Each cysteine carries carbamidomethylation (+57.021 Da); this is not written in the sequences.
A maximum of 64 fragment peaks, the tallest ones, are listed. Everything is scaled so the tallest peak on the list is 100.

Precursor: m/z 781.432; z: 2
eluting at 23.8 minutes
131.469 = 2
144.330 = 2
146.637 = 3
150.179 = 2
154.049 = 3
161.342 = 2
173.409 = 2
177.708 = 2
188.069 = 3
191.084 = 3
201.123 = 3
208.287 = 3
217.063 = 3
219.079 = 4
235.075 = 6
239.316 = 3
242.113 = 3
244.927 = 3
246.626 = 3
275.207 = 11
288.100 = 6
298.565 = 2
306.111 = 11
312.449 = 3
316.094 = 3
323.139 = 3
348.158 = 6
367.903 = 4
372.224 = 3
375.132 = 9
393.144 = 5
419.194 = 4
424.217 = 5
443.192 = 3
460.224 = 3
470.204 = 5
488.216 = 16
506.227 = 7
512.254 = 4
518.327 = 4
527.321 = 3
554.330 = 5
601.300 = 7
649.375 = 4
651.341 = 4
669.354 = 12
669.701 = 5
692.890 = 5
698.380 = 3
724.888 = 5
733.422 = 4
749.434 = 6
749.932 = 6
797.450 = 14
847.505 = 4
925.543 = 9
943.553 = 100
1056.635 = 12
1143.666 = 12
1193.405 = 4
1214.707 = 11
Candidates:
* ISM(ox)ASIPLTNKDKK (almost certain)
Elemental formula: C67H120N18O22S
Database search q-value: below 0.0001
Protein: NADH dehydrogenase subunit G (nuoG, A5FKK1)
Organism: Flavobacterium johnsoniae
Annotation: 943.55 y8 | 488.22 b5-H2O | 1143.67 y10 | 1056.64 y9 | 669.35 internal PLTNKD | 306.11 internal SM(ox)A | 1214.71 y11 | 275.21 y2 | 925.54 y8-H2O | 506.23 b5 | 601.30 b6-H2O | 288.10 internal SM(ox)A-H2O | 348.16 b3 | 749.93 parent-CH4SO++ M+1 | 749.43 parent-CH4SO++ | 235.08 internal SM(ox) | 724.89 y13++ | 393.14 internal SM(ox)AS | 692.89 y13-CH4SO++ | 554.33 internal PLTNK | 419.19 b4 | 219.08 internal M(ox)A | 518.33 y4 | 733.42 y6 | 191.08 internal M(ox)A-CO | 372.22 y3-H2O | 217.06 internal SM(ox)-H2O | 201.12 b2

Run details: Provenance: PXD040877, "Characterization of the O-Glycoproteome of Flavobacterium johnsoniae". The sample was prepared from Flavobacterium johnsoniae UW101. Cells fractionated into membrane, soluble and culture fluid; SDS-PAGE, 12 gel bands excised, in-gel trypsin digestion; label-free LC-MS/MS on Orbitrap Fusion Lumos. Experimental condition: strain: UW101; extract: SDS-PAGE gel bands, trypsin digest. Digestion was done with trypsin. Mass spectrometer used: Orbitrap Fusion Lumos.